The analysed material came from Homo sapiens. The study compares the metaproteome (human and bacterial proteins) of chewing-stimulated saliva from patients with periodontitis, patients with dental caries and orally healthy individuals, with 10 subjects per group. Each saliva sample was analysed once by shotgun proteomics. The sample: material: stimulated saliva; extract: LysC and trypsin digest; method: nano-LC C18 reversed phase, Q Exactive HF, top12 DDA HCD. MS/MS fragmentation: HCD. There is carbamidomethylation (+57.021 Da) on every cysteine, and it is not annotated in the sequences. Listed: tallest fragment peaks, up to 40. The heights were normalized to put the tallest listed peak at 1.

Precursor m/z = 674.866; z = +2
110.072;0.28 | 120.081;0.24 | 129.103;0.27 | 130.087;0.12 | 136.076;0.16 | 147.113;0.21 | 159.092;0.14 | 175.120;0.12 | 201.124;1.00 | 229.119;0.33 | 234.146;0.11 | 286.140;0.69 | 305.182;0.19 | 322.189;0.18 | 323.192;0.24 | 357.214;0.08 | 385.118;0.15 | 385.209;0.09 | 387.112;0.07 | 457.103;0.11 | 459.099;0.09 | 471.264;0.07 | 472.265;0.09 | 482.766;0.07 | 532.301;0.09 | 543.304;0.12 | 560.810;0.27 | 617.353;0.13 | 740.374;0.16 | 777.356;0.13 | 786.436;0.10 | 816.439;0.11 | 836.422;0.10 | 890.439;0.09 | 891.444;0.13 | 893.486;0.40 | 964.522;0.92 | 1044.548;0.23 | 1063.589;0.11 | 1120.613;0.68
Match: DIGVAGFRIDASK (0.50); or DIGVAGFRLDASK (0.50)
The I/L forms fit the peaks equally well.
Fragment matches (best match): 120.081 is immonium F, 129.103 is y1-H2O, 130.087 is y1-NH3, 147.113 is y1, 201.124 is a2, 229.119 is b2, 234.146 is y2, 286.140 is b3, 305.182 is y3, 357.214 is a4, 385.209 is b4, 482.766 is y9++, 532.301 is y10++, 560.810 is y11++, 617.353 is y12++, 816.439 is b8, 893.486 is y8, 964.522 is y9, 1044.548 is b10, 1063.589 is y10, 1120.613 is y11